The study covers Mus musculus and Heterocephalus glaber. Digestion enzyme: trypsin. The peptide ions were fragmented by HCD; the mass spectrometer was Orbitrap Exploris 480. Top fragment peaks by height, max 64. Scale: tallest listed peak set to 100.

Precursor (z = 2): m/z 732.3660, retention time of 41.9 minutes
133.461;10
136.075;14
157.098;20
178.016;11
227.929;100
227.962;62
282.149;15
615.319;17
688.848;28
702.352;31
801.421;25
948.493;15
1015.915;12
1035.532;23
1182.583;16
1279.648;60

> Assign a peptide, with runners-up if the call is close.
SPPFSFVSPTNQR (prob. 99%)

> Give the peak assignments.
y5 = 615.319; y6 = 702.352; y7 = 801.421; y8 = 948.493; y9 = 1035.532; y10 = 1182.583; y11 = 1279.648; y12(2+) = 688.848; b3 = 282.149; a2 = 157.098

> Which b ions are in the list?
b3.

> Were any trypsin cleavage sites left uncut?
Missed cleavages: none.

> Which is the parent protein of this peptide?
Muscular LMNA-interacting protein isoform X1 (Mlip, A0AAX6S2D4, Heterocephalus glaber), residues 219 to 231.

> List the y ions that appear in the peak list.
y5, y6, y7, y8, y9, y10, y11 and y12.